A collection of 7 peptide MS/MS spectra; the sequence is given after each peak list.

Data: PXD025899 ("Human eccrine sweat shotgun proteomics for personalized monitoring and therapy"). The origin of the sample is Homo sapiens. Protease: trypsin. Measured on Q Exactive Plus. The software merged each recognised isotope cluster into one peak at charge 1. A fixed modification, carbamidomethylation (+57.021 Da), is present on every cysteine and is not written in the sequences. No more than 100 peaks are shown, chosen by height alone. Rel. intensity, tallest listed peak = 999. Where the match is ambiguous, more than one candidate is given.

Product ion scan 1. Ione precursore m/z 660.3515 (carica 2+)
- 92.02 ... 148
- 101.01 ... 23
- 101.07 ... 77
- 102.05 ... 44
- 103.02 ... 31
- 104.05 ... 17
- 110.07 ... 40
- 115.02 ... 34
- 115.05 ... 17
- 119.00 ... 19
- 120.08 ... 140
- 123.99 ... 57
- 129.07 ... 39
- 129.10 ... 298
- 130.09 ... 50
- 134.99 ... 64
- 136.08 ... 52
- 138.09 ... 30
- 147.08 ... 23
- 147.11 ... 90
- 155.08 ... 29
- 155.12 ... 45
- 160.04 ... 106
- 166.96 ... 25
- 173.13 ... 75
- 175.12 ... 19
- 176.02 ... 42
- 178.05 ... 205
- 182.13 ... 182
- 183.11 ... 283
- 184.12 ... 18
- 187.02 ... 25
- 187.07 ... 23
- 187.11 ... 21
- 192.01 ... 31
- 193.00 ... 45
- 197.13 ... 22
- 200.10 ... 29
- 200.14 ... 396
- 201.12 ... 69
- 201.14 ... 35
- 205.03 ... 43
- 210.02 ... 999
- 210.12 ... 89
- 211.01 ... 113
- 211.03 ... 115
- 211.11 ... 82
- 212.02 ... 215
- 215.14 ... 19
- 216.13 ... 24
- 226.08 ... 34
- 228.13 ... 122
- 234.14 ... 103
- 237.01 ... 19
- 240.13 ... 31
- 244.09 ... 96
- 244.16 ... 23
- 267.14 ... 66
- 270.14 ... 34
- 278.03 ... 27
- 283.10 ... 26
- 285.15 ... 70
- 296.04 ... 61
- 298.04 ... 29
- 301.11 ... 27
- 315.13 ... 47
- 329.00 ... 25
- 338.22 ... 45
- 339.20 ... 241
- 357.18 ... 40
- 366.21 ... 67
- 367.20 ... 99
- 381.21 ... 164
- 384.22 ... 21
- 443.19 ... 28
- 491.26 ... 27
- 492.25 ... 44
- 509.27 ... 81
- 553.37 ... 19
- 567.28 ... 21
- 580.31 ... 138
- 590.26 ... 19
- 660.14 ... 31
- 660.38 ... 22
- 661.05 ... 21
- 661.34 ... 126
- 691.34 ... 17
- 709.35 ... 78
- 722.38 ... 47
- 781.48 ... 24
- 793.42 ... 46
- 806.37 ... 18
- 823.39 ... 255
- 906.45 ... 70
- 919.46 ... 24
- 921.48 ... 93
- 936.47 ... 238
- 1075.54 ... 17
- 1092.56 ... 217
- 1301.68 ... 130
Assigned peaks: y1 +K 147.11, y2 +S 234.14, y3 +F 381.21, y4 +Q 509.27, y5 +A 580.31, y6 +E 709.35, y7 +N 823.39, y8 +I 936.47, y10 +GV 1092.56, b2 +QV 228.13, b3 +G 285.15, b4 +V 384.22, y1-H2O 129.10, y1-NH3 130.09, y2-H2O 216.13, y4-H2O 491.26, y4-NH3 492.25, y6-H2O 691.34, y7-NH3 806.37, y8-NH3 919.46, y10-NH3 1075.54, b2-H2O 210.12, b2-NH3 211.11, b3-H2O 267.14, b4-H2O 366.21, b4-NH3 367.20, b7-H2O 722.38, b8-H2O 793.42, b9-H2O 921.48, a1 101.07, a2 200.14, internal-NEA 315.13, internal-INE 357.18, internal-NEAQ 443.19, immonium E 102.05, immonium F 120.08, a2 isotope 201.14
Match: QVGVINEAQFSK
Confidence: very strong, 99%
Monoisotopic mass: 1318.6881 Da | Explained intensity: 43% | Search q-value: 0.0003 | Protein match: Desmocollin-1 (DSC1, Q08554)

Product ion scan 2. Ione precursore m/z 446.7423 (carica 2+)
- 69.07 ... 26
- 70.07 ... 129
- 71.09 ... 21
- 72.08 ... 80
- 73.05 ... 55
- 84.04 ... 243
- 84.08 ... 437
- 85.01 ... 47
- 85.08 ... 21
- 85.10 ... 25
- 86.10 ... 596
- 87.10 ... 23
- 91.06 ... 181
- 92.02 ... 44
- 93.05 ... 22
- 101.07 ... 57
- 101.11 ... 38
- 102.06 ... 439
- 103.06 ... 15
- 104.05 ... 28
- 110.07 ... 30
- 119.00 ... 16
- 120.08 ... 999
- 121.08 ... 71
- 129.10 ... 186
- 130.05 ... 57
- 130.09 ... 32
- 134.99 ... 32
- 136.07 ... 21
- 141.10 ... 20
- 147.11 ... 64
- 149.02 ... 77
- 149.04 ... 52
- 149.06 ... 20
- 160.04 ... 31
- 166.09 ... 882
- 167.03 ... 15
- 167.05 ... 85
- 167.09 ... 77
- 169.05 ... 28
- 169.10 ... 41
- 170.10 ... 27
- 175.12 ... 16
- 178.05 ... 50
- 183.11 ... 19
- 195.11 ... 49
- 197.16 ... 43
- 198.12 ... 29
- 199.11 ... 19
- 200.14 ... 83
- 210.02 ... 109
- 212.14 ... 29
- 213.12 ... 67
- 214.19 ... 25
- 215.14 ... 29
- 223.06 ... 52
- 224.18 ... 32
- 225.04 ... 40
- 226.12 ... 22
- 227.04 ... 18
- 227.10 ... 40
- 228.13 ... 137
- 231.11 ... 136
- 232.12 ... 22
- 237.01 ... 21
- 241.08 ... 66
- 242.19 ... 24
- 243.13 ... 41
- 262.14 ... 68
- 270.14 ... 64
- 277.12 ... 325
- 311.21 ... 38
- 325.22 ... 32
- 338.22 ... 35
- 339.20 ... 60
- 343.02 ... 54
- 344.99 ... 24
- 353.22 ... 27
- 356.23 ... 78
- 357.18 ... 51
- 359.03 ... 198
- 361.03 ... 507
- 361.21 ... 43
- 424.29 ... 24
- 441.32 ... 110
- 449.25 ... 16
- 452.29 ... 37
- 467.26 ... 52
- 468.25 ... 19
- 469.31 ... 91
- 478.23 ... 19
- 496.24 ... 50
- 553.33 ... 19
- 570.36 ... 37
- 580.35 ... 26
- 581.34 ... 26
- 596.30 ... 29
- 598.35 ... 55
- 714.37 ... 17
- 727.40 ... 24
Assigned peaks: y1 +F 166.09, b2 +KL 242.19, b3 +N 356.23, b4 +I 469.31, b5 +E 598.35, b6 +E 727.40, y2-H2O 277.12, b2-H2O 224.18, b3-H2O 338.22, b3-NH3 339.20, b4-NH3 452.29, b5-H2O 580.35, a1 101.11, a2 214.19, a4 441.32, a5 570.36, internal-NIE 357.18, immonium E-H2O 84.04, immonium K-NH3 84.08, immonium L/I 86.10, immonium E 102.06, immonium F 120.08, immonium K-NH3 isotope 85.08, immonium L/I isotope 87.10, immonium E isotope 103.06, immonium F isotope 121.08, y1 isotope 167.09
Match: KLNIEEF
Confidence: strong, 95%
Monoisotopic mass: 891.4702 Da | Explained intensity: 55% | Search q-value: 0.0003 | Protein match: Bleomycin hydrolase (BLMH, Q13867)

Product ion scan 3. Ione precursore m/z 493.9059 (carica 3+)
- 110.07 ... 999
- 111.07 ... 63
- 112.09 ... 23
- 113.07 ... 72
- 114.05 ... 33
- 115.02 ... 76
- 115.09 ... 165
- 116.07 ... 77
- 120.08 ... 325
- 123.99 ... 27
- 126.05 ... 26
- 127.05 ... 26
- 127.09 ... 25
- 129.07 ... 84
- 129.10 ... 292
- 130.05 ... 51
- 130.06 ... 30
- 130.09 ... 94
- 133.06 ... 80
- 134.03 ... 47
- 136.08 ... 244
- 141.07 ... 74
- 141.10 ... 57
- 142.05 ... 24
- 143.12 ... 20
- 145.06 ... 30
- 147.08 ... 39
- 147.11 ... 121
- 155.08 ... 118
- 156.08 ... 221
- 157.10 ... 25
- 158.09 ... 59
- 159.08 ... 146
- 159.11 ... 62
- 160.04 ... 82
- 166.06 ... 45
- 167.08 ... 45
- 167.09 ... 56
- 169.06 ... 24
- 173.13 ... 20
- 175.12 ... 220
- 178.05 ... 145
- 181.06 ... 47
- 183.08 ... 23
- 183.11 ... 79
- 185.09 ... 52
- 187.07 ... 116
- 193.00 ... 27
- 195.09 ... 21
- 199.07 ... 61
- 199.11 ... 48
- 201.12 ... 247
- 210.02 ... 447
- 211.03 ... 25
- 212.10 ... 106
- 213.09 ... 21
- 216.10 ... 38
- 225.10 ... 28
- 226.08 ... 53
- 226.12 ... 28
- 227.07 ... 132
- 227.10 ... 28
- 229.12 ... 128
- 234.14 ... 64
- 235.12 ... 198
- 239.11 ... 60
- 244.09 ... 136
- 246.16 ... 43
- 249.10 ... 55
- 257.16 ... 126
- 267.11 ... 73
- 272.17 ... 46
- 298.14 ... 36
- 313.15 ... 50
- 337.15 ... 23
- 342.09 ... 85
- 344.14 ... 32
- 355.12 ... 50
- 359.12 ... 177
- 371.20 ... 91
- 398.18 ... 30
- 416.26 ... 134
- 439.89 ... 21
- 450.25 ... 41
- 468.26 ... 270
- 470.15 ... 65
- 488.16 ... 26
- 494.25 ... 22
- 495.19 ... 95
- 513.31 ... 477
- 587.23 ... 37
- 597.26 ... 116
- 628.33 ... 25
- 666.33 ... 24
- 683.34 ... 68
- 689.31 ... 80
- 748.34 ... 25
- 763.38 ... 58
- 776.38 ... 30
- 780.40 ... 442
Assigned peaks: y1 +K 147.11, y2 +S 234.14, y3 +H 371.20, y4 +P 468.26, y6 +NT 683.34, y7 +P 780.40, b2 +VQ(deam) 229.12, b3 +D 344.14, b5 +QD 587.23, y1-H2O 129.10, y1-NH3 130.09, y4-H2O 450.25, y4-NH3^2 226.12, y6-NH3 666.33, y7-NH3 763.38, a2 201.12, internal-PNT 313.15, internal-DQD 359.12, internal-Q(deam)DQD 488.16, immonium H 110.07, immonium H isotope 111.07
Match: VQ(deam)DQDLPNTPHSK
Confidence: very strong, 98%
Monoisotopic mass: 1478.7001 Da | Explained intensity: 35% | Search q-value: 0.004 | Protein match: Desmocollin-1 (DSC1, Q08554)

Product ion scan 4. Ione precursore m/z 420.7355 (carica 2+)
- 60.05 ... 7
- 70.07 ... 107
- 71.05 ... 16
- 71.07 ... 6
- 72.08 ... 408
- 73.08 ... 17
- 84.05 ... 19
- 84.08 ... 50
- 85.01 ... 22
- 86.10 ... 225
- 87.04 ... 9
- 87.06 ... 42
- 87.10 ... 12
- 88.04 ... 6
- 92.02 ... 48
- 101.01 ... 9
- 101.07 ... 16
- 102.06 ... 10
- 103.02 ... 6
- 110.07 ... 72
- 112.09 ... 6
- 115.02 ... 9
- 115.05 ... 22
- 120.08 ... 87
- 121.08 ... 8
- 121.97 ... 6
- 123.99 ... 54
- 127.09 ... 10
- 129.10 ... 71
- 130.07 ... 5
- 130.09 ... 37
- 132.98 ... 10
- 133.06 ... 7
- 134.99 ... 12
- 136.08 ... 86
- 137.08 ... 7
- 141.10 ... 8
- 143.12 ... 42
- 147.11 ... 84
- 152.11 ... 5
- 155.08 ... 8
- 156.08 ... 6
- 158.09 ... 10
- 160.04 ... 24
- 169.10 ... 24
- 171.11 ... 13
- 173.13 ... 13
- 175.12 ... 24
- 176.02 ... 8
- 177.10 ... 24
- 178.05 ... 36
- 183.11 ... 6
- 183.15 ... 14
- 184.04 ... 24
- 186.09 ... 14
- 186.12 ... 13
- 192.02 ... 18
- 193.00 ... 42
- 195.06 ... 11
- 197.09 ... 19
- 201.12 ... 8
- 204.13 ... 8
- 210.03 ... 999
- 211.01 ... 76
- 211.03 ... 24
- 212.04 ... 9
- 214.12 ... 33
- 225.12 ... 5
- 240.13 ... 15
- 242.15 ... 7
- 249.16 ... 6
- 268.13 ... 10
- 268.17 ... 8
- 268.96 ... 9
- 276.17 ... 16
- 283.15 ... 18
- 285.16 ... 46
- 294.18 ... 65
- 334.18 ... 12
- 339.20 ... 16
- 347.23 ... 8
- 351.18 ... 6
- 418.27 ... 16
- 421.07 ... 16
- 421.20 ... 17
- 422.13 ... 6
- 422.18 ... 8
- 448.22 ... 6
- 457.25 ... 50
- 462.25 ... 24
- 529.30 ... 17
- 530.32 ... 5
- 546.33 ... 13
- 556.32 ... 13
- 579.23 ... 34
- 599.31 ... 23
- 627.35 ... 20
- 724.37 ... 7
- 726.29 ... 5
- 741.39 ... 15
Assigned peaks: y1 +K 147.11, y2 +F 294.18, y3 +Y 457.25, y4 +V 556.32, y5 +A 627.35, y6 +N 741.39, b2 +VN 214.12, b3 +A 285.16, y1-H2O 129.10, y1-NH3 130.09, y2-H2O 276.17, y6-NH3 724.37, b2-NH3 197.09, b3-NH3 268.13, a2 186.12, internal-AVY 334.18, internal-NAVY 448.22, immonium V 72.08, immonium K-NH3 84.08, immonium N 87.06, immonium F 120.08, immonium Y 136.08, immonium V isotope 73.08, immonium F isotope 121.08, immonium Y isotope 137.08
Match: VNAVYFK
Confidence: strong, 95%
Monoisotopic mass: 839.4541 Da | Explained intensity: 33% | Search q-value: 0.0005

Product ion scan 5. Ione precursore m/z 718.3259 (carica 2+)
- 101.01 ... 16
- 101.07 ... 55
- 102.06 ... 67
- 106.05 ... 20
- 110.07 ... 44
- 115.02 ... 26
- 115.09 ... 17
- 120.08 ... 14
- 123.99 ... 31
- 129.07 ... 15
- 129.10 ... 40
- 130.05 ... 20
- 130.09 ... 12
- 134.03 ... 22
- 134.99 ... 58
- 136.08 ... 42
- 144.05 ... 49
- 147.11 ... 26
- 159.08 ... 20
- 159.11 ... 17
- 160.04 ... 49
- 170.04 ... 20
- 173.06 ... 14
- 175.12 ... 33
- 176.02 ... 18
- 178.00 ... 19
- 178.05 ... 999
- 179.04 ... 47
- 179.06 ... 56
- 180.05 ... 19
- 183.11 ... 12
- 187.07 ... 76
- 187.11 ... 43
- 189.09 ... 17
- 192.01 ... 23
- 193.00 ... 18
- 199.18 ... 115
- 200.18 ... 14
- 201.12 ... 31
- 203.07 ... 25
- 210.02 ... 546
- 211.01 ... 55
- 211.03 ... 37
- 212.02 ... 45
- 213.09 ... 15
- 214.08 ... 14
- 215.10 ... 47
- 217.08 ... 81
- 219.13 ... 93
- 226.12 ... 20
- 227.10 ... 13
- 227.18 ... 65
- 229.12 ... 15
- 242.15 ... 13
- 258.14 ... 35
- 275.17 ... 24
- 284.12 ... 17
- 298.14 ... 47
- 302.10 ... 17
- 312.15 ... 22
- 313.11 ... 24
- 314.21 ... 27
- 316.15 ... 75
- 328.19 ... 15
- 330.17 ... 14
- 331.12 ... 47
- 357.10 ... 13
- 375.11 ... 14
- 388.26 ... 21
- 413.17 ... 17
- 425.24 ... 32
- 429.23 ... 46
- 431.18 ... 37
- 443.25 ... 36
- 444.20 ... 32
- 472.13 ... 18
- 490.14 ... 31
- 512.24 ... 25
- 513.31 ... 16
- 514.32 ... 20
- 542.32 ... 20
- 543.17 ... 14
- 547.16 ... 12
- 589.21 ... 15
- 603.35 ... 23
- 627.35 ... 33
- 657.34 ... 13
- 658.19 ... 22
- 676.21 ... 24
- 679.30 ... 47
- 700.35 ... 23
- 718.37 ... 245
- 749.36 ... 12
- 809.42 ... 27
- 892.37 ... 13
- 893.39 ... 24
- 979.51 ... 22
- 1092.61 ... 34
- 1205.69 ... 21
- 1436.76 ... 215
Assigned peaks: y1 +S 106.05, y2 +I 219.13, b2 +LI 227.18, b3 +S 314.21, b4 +E 443.25, b5 +V 542.32, b6 +D 657.34, y2-H2O 201.12, y3-H2O 330.17, b4-H2O 425.24, a2 199.18, a5 514.32, immonium E 102.06, a2 isotope 200.18
Match: LISEVDSDGDGEIS
Confidence: strong, 90%
Monoisotopic mass: 1434.6362 Da | Explained intensity: 12% | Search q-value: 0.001 | Protein match: Calmodulin-like protein 5 (CALML5, Q9NZT1)

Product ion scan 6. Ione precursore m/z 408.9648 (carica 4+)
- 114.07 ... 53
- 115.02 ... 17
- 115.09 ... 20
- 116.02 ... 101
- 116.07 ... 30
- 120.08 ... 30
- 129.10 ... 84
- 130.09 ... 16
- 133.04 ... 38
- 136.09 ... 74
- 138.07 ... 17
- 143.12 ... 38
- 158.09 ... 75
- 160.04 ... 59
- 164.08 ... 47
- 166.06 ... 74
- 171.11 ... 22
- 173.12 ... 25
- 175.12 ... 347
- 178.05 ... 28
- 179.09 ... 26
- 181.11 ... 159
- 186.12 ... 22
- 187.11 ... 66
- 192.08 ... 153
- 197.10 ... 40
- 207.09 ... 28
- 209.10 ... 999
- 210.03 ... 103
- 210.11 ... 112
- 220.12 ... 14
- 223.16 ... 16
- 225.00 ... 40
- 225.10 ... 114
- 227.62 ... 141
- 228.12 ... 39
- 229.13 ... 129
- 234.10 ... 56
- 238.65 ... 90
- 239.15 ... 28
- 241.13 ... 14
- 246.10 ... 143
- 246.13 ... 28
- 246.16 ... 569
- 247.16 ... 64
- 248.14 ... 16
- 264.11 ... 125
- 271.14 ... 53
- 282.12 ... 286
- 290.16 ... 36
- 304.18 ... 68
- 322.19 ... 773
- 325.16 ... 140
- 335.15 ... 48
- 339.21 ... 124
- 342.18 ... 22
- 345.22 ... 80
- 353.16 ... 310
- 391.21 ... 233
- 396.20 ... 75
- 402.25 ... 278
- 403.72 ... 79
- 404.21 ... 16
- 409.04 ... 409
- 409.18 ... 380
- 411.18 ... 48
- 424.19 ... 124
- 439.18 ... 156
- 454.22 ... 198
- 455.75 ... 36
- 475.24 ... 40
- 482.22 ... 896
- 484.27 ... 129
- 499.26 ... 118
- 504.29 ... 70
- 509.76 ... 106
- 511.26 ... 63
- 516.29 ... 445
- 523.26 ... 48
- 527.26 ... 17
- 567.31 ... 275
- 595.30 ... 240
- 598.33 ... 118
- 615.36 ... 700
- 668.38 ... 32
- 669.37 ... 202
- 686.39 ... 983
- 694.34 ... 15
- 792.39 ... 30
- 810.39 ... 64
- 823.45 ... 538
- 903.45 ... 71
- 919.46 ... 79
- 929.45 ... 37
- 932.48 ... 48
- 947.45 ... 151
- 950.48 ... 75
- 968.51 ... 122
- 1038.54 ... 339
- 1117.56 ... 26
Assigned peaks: y1 +R 175.12, y2 +A 246.16, y3 +V 345.22, y3^2 173.12, y4 +G 402.25, y5 +N 516.29, y6 +V 615.36, y7 +A 686.39, y8 +H 823.45, y9^2 +S 455.75, y11 +AG 1038.54, y15^4 391.21, b2 +AH 209.10, b3 +L 322.19, b4 +C 482.22, b5 +I 595.30, b8 +AGS 810.39, b9 +H 947.45, b10^2 +A 509.76, b11 +V 1117.56, y1-NH3 158.09, y2-NH3 229.13, y5-NH3 499.26, y6-NH3 598.33, y7-NH3 669.37, y8-NH3^2 403.72, y10-NH3 950.48, y11-NH3^2 511.26, y12-H2O^2 567.31, b3-H2O 304.18, b8-H2O 792.39, b9-H2O 929.45, a2 181.11, a4 454.22, a9 919.46, internal-AV-CO 143.12, internal-AV 171.11, internal-SH-CO 197.10, internal-SH-H2O 207.09, internal-SH 225.10, internal-GSH-H2O 264.11, internal-VNG 271.14, internal-GSH 282.12, internal-AVNG 342.18, internal-AGSH 353.16, internal-HLC 411.18, immonium C(cam) 133.04, b2 isotope 210.11, y2 isotope 247.16
Match: AHLCIAGSHAVNGVAR
Confidence: very strong, 99%
Monoisotopic mass: 1631.8314 Da | Explained intensity: 74% | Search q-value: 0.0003

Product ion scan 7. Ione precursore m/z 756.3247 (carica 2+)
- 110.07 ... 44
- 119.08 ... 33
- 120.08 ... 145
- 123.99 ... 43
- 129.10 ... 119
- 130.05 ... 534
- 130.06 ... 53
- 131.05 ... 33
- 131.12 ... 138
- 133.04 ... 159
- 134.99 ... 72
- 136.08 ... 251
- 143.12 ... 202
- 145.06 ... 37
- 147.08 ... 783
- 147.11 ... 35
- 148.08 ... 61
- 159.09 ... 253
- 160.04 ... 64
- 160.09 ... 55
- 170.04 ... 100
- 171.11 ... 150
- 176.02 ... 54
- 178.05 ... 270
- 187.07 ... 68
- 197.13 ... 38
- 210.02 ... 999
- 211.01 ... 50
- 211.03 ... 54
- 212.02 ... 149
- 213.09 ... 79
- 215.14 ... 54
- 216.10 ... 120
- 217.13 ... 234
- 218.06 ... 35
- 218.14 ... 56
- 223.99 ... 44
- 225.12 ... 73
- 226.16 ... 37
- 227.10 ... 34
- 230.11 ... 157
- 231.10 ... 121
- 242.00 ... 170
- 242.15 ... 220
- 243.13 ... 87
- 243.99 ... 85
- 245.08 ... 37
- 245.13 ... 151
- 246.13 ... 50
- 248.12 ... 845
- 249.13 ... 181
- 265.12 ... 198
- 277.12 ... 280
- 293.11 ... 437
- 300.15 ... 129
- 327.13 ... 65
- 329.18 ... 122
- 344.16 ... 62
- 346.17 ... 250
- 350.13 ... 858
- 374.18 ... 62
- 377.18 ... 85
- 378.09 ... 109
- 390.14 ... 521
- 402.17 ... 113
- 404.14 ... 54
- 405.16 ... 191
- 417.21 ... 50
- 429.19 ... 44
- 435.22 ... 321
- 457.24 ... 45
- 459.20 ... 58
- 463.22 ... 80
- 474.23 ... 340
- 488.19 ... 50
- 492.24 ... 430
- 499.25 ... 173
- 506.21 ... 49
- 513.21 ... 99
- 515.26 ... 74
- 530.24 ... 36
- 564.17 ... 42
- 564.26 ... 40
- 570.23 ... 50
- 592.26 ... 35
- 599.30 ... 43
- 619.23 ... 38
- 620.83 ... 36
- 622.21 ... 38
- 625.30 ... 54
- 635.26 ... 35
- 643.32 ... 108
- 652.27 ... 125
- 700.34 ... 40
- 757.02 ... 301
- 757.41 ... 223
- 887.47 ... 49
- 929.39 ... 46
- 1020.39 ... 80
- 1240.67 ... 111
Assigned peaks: y1 +Q 147.08, y2 +T 248.12, y4 +PF 492.24, y5 +C 652.27, b2 +LQ 242.15, b3 +S 329.18, b5 +GA 457.24, b6 +W 643.32, b7 +G 700.34, b9 +CC 1020.39, y1-NH3 130.05, y2-H2O 230.11, y2-NH3 231.10, y3-H2O 377.18, y4-H2O 474.23, b2-NH3 225.12, b6-H2O 625.30, internal-SGA 216.10, internal-QSGA 344.16, internal-PFT 346.17, internal-GCC 378.09, internal-SGAW 402.17, internal-WGC 404.14, internal-CPF 405.16, internal-CPFT 506.21, internal-WGCC 564.17, immonium F 120.08, immonium C(cam) 133.04, immonium W 159.09, y1-NH3 isotope 131.05, y1 isotope 148.08, immonium W isotope 160.09, y2 isotope 249.13
Match: LQSGAWGCCPFTQ
Confidence: very strong, 99%
Monoisotopic mass: 1510.6333 Da | Explained intensity: 41% | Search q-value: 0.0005 | Protein match: Progranulin (GRN, P28799)